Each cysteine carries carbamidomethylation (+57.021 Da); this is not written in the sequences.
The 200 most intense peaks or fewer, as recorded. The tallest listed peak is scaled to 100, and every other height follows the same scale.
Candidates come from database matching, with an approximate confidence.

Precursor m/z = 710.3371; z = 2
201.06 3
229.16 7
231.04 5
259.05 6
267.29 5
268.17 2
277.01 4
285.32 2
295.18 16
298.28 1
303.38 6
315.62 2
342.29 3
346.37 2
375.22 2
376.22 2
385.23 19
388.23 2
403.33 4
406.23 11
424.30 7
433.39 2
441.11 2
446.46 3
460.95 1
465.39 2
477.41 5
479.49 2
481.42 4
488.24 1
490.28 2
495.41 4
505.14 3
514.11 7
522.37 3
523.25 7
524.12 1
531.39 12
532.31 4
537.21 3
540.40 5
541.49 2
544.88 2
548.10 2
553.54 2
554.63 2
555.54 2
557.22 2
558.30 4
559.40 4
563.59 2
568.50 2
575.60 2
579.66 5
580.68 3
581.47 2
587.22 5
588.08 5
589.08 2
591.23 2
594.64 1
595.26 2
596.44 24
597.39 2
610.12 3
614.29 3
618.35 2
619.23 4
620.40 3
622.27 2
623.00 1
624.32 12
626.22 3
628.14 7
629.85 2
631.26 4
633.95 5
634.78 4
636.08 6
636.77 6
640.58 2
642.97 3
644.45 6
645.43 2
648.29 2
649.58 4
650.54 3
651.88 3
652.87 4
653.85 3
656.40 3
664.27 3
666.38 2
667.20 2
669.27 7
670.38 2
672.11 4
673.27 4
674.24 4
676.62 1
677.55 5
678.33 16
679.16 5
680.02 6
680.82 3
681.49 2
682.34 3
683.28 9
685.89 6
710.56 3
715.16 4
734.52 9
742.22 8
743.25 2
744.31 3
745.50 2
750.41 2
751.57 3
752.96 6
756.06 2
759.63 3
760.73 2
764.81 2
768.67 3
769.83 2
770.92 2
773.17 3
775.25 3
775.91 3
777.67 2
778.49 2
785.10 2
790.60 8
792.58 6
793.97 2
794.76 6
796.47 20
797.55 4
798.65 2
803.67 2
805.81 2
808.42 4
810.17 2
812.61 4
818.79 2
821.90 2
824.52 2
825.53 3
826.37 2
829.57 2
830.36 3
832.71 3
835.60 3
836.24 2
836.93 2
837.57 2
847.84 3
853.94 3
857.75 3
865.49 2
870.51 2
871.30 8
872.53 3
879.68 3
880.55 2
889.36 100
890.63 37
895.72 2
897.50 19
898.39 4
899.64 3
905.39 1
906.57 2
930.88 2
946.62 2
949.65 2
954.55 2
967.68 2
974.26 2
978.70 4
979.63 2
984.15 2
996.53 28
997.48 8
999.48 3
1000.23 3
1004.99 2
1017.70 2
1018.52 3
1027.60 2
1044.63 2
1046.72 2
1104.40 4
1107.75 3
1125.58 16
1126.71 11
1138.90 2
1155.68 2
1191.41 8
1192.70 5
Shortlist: {"DISSKPPATVEM[+15.9949]E": "99%"}
PTMs: oxidation on M12
Molecular formula: C59H98N14O24S
Calculated mass: 1418.6599 Da
Intensity explained: 36%
Bond coverage: 6 of 12
Neutral mass: 1418.660 Da
Stretches of unproven order: D1-I2, S3-K5, P6-A8, M12-E13
Fragment ions: 295.18 -> y2; 523.25 -> y4; 624.32 -> y5; 889.36 -> y8; 1191.41 -> y11; 596.44 -> y11^2+; 229.16 -> b2; 531.39 -> b5; 796.47 -> b8; 897.50 -> b9; 996.53 -> b10; 1125.58 -> b11; 406.23 -> y3-H2O; 999.48 -> y9-H2O; 385.23 -> b4-H2O; 778.49 -> b8-H2O; 375.22 -> a4; 524.12 -> y4 iso1; 532.31 -> b5 iso1; 797.55 -> b8 iso1; 898.39 -> b9 iso1; 997.48 -> b10 iso1; 1126.71 -> b11 iso1

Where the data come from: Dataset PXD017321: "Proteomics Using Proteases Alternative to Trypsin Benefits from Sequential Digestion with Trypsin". Biological source: Schizosaccharomyces pombe OY26. Recorded for this sample: strain: oy26; material: whole cell lysate; extract: in-gel digest with AspN. Digestion enzyme: Asp-N. The instrument in this experiment was LTQ Orbitrap Elite; ions were fragmented by CID. The fragment scans are low resolution (about ±0.5 m/z).